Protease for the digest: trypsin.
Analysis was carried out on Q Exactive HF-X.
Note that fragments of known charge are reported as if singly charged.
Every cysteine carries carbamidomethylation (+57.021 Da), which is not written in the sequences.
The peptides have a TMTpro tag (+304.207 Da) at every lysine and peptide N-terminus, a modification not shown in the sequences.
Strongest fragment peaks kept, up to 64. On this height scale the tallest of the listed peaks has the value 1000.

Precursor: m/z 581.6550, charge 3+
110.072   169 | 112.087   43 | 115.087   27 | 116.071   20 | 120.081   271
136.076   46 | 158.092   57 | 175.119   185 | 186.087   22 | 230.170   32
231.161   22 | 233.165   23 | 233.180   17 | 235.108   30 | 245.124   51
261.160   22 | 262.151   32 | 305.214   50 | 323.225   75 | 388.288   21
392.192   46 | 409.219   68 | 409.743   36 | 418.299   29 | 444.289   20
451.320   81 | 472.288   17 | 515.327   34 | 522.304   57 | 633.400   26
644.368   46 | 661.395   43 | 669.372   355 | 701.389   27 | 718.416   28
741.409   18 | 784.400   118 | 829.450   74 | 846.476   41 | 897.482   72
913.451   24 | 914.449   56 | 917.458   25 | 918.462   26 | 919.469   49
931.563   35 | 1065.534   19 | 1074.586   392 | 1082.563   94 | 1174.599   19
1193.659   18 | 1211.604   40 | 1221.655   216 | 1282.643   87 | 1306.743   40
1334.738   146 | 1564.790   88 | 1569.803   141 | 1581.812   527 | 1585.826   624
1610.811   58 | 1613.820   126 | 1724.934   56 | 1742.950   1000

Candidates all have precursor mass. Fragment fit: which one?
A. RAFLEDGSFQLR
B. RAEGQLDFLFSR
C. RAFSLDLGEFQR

B, i.e. RAEGQLDFLFSR. Matched b and y ions by option: 4 for A, 18 for B and 4 for C.

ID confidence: firm, 99%
Fragment ions: 175.119 [y1+] | 262.151 [y2+] | 409.219 [y3+] | 522.304 [y4+] | 669.372 [y5+] | 784.400 [y6+] | 897.482 [y7+] | 1082.563 [y9+] | 1211.604 [y10+] | 1282.643 [y11+] | 231.161 [b1++] | 661.395 [b3+] | 718.416 [b4+] | 846.476 [b5+] | 1074.586 [b7+] | 1221.655 [b8+] | 1334.738 [b9+] | 741.409 [b10++] | 158.092 [y1-NH3+] | 245.124 [y2-NH3+] | 392.192 [y3-NH3+] | 1065.534 [y9-NH3+] | 515.327 [b2-NH3+] | 644.368 [b3-NH3+] | 701.389 [b4-NH3+] | 829.450 [b5-NH3+] | 633.400 [a3+] | 1193.659 [a8+] | 1306.743 [a9+] | 1742.950 [precursor+] | 186.087 [int GQ] | 233.165 [int FL-CO] | 235.108 [int FS] | 261.160 [int FL] | 112.087 [R-NH3 immonium] | 120.081 [F immonium] | 305.214 [tag ion]